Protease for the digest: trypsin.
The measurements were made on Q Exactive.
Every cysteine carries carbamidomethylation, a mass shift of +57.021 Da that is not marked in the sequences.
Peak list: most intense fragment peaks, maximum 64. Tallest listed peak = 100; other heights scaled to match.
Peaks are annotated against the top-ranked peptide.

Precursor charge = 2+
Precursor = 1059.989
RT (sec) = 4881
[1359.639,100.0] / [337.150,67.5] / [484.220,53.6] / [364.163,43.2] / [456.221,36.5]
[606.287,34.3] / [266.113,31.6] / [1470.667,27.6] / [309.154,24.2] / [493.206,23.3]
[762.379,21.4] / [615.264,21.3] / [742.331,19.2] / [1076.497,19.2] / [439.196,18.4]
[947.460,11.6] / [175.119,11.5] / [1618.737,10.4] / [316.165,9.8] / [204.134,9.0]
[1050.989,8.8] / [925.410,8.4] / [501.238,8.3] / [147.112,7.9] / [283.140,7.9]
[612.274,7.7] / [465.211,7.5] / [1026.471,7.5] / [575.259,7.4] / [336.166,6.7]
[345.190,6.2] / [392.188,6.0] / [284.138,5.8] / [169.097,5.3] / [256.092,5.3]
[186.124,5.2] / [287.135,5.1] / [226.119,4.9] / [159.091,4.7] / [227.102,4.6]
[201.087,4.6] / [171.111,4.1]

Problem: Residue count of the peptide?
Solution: Residues: 19.

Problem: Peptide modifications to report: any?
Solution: The answer is no.

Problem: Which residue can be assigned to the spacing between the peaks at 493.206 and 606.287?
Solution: Gap of 113.081 observed, consistent with residue mass 113.084 for leucine or isoleucine (L/I).

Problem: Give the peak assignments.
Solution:
147.112 y(1) +K
204.134 y(2) +G
364.163 y(3) +C
493.206 y(4) +E
606.287 y(5) +I
762.379 y(7) +GV
947.460 y(9) +AN
1076.497 y(10) +E
1359.639 y(12) +PW
1618.737 y(14) +MQ
283.140 b(3) +QGP
501.238 b(5) +AF
186.124 y(2)-18
1470.667 y(13)-17
266.113 b(3)-17
336.166 b(4)-18
337.150 b(4)-17
484.220 b(5)-17
615.264 b(6)-17
742.331 b(7)-18
1050.989 precursor-18(2+)
169.097 int. PA
201.087 int. EA
226.119 int. QP
284.138 int. PW
316.165 int. PAF
575.259 int. PAFMQ
159.091 immonium W

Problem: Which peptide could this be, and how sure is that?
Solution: QGPAFMQPWEANGVIECGK [0.99]